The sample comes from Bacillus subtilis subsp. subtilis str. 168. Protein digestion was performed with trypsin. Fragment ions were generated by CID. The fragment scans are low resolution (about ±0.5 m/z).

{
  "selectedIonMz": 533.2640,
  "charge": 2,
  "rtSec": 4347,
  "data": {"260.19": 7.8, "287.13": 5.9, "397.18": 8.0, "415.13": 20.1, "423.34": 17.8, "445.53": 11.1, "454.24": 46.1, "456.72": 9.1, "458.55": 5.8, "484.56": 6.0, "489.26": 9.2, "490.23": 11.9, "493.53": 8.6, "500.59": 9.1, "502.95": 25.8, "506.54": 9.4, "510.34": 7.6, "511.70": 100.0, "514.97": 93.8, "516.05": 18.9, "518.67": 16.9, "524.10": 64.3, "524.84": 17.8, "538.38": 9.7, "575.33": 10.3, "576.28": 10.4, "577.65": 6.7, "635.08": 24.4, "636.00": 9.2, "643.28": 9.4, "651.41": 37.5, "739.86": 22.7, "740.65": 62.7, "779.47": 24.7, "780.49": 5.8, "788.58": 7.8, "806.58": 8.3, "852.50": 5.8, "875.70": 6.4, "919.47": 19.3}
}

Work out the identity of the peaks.
y2+ (260.19) | y3+ (423.34) | y4+ (538.38) | y5+ (651.41) | y6+ (779.47) | y7++ (454.24) | b2+ (287.13) | b3+ (415.13) | b5+ (643.28) | b7+ (919.47) | b3-H2O+ (397.18) | b4-H2O+ (510.34) | p-H2O++ (524.10) | y6+ isotope (780.49)

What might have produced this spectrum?
[Carbamyl]-DQQIDYLK (high)

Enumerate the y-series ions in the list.
y2, y3, y4, y5, y6 and y7.

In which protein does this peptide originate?
Uncharacterized protein YfjT (yfjT, O35041), residues 9 to 16.

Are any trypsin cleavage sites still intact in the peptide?
Zero missed sites.